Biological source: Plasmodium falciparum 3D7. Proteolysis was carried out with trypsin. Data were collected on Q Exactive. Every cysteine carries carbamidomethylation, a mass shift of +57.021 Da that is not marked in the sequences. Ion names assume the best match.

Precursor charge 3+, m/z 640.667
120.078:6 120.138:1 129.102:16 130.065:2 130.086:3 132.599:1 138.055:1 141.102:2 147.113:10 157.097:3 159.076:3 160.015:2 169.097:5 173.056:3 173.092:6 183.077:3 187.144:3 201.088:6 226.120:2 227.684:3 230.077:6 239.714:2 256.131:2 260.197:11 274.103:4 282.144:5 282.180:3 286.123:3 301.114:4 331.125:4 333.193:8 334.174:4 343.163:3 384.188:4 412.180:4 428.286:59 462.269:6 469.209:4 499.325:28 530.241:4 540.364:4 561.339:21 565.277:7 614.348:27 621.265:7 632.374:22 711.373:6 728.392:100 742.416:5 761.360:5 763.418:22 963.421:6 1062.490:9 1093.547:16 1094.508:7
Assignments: {"147.11": "y(1)", "260.20": "y(2)", "428.29": "y(4)", "499.33": "y(5)", "614.35": "y(6)", "728.39": "y(7)", "462.27": "b(4)", "561.34": "b(5)", "632.37": "b(6)", "763.42": "b(7)", "1093.55": "b(11)", "129.10": "y(1)-H2O", "130.09": "y(1)-NH3", "711.37": "y(7)-NH3", "169.10": "b(2)-NH3", "157.10": "internal GV", "159.08": "internal TG", "173.06": "internal GD", "230.08": "internal ND", "274.10": "internal TGD", "282.18": "internal PAL", "301.11": "internal NDA", "331.13": "internal TGDG", "334.17": "internal GYL"}
Possible identities:
  KGYLVAMTGDGVNDAPALK [99%]
Intensity explained: 75%; Protein match: P-type sodium-transporting ATPase4 (ATP4, A0A143ZZK9); Protein's organism: Plasmodium falciparum; Neutral mass: 1918.979 Da